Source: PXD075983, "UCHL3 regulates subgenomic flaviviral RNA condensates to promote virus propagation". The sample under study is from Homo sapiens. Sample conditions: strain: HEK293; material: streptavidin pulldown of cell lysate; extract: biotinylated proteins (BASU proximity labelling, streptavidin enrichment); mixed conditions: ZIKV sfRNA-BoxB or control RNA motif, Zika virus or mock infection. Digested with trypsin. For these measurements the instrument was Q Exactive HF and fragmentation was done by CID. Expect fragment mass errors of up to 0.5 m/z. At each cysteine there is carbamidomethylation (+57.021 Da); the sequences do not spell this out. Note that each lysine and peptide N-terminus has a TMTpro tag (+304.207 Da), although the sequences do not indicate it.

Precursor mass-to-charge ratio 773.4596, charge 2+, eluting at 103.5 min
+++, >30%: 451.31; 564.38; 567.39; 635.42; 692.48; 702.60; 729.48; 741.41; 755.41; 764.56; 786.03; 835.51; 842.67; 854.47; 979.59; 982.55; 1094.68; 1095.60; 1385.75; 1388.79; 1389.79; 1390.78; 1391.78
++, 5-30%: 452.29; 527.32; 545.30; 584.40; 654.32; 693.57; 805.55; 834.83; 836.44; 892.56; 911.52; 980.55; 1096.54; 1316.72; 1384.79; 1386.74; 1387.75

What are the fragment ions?
451.31: y_1+ +K | 564.38: y_2+ +L | 635.42: y_3+ +A | 692.48: y_4+ +G | 805.55: y_5+ +L | 892.56: y_6+ +S | 979.59: y_7+ +S | 1094.68: y_8+ +D | 452.29: b_1+ +F | 567.39: b_2+ +D | 654.32: b_3+ +S | 741.41: b_4+ +S | 854.47: b_5+ +L | 911.52: b_6+ +G | 982.55: b_7+ +A | 1095.60: b_8+ +L | 764.56: prec-H2O++ | 693.57: y_4+ M+1 | 980.55: y_7+ M+1 | 1096.54: b_8+ M+1

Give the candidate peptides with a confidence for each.
FDSSLGALK (99%)

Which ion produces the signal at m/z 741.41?
mz=741.41; ion=b_4+; description=the first 4 residues (FDSS), charge 1+

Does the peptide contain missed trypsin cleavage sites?
Missed cleavages: none.

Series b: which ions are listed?
b1, b2, b3, b4, b5, b6, b7 and b8.